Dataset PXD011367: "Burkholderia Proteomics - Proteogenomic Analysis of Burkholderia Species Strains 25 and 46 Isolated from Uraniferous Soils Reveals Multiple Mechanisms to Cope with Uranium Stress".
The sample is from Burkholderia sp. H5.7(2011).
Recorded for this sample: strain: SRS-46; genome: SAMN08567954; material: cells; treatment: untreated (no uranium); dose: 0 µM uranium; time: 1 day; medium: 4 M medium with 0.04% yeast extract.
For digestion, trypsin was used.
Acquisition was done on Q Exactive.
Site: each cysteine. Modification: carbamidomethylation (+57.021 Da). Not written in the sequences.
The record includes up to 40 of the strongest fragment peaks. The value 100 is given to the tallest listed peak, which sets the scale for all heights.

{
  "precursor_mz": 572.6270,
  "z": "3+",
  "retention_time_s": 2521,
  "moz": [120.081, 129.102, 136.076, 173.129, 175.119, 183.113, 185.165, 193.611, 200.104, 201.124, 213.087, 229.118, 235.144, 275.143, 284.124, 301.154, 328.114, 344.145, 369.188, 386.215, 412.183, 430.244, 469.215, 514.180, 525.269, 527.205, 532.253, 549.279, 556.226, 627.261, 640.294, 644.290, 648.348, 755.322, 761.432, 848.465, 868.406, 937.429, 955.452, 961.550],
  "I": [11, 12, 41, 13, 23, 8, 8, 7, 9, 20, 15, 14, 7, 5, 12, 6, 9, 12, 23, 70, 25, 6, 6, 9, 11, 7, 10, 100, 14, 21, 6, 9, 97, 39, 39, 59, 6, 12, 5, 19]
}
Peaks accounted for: 136.076 [imm. Y], 175.119 [y1], 193.611 [y3 2+], 200.104 [internal AQ], 201.124 [a2], 213.087 [internal DP], 229.118 [b2], 275.143 [y4 2+], 284.124 [internal PDA], 328.114 [internal DDP], 344.145 [b3], 369.188 [y3-NH3], 386.215 [y3], 412.183 [internal PDAQ], 525.269 [internal PDAQL], 532.253 [y4-NH3], 549.279 [y4], 556.226 [b5], 627.261 [b6], 648.348 [y5], 755.322 [b7], 761.432 [y6], 848.465 [y7], 868.406 [b8], 937.429 [b9-H2O], 961.550 [y8]
Likeliest peptide: IDDPDAQLSLVYPNR (99%)
Modifications: none
Molecular formula: C75H118N20O26
Calculated mass: 1714.8526 Da
Mass error: +3.8 ppm
Intensity explained: 86%
Bond coverage: 11 of 14
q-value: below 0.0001
Precursor neutral mass: 1714.859 Da
Stretches of unproven order: I1-D2, P4-D5, P13-N14